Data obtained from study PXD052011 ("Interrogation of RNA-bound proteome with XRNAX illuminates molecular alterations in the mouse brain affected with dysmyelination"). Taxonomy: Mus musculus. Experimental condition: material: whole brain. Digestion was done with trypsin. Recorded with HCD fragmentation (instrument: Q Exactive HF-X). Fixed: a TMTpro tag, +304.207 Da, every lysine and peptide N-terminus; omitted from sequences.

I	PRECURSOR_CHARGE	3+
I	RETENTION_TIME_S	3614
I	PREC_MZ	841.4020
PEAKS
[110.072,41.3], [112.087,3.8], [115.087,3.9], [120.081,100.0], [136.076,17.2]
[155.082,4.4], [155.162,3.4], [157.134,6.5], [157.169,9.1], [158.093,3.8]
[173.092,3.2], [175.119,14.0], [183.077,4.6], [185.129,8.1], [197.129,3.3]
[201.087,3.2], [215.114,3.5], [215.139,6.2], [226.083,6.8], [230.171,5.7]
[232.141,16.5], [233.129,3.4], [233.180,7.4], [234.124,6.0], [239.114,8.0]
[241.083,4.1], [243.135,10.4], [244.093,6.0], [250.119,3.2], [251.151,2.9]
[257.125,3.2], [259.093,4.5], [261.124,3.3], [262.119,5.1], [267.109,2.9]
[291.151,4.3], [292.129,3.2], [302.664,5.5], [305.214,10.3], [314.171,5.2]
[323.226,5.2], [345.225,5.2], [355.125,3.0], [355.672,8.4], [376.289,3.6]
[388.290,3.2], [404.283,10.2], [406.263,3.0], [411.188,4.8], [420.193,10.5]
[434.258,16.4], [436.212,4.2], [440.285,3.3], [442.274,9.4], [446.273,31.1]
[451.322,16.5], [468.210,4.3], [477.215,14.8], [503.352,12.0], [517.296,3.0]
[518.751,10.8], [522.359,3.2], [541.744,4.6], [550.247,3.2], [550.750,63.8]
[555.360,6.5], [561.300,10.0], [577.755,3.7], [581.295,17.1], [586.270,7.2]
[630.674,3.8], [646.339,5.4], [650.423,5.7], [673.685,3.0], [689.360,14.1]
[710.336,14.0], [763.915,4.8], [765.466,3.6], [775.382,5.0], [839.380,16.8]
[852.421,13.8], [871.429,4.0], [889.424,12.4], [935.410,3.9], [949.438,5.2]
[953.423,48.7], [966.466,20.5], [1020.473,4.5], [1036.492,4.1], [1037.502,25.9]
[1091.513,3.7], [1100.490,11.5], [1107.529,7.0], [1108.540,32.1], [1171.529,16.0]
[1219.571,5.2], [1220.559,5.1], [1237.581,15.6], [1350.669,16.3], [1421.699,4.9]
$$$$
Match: EM[Oxidation]EENFALEAANYQDTIGR with an M+1 precursor
Probability: 90%
Other candidates: none
PTMs: oxidation on M2
Formula: C101[13C]7H166N26[15N]2O39S
Monoisotopic mass: 2520.1763 Da
Intensity explained: 65%
Neutral mass: 2521.184 Da (M+1 peak)
Order not fixed by the main ion series: none
Ion assignments: 112.087 (immonium R-NH3), 120.081 (immonium F), 136.076 (immonium Y), 157.134 (int AL-CO), 158.093 (y1-NH3), 173.092 (int EA-CO), 175.119 (y1), 183.077 (int EA-H2O), 185.129 (int AL), 197.129 (int TI-H2O), 201.087 (int EA), 215.114 (y2-NH3), 215.139 (int TI), 226.083 (int EN-H2O), 232.141 (y2), 234.124 (int NF-CO), 241.083 (int EE-H2O), 243.135 (int LE), 244.093 (int EN), 257.125 (int AAN), 259.093 (int EE), 262.119 (int NF), 292.129 (int YQ), 305.214 (whole tag), 314.171 (int ALE), 345.225 (y3), 406.263 (a1), 434.258 (b1), 446.273 (y4), 517.296 (b2-CH4SO), 561.300 (y5), 581.295 (b2), 646.339 (b3-CH4SO), 689.360 (y6), 710.336 (b3), 775.382 (b4-CH4SO), 839.380 (b4), 852.421 (y7), 889.424 (b5-CH4SO), 935.410 (b5-H2O), 949.438 (y8-NH3), 953.423 (b5), 966.466 (y8), 1020.473 (y9-NH3), 1036.492 (b6-CH4SO), 1037.502 (y9), 1091.513 (y10-NH3), 1100.490 (b6), 1107.529 (b7-CH4SO), 1108.540 (y10), 1171.529 (b7), 1219.571 (y11-H2O), 1220.559 (y11-NH3), 1237.581 (y11), 1350.669 (y12), 1421.699 (y13)